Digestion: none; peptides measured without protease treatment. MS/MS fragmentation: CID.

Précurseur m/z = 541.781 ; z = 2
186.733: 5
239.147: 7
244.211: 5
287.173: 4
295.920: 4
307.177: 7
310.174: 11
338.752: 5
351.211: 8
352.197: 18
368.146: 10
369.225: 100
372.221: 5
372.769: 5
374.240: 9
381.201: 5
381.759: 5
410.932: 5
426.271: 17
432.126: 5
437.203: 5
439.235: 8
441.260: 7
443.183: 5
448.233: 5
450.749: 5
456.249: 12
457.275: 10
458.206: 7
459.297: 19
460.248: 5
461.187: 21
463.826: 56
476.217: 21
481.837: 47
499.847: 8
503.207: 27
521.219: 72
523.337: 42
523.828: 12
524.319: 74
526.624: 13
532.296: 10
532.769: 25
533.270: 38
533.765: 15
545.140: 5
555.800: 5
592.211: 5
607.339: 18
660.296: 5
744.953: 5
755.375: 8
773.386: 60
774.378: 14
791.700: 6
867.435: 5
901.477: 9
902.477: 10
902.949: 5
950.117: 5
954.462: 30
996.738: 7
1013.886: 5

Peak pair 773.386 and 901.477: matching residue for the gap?
Subtraction gives 128.091, which matches the residue mass of lysine (K) (128.095).

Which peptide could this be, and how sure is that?
1. KSMEPSLKY: confident

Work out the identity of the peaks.
310.174 y2, 426.271 int(PSLK), 458.206 b4-H2O, 476.217 b4, 532.769 p-H2O²⁺, 533.270 p-NH3²⁺, 607.339 y5, 660.296 b6, 755.375 b7-H2O, 773.386 b7, 867.435 y7, 901.477 b8, 954.462 y8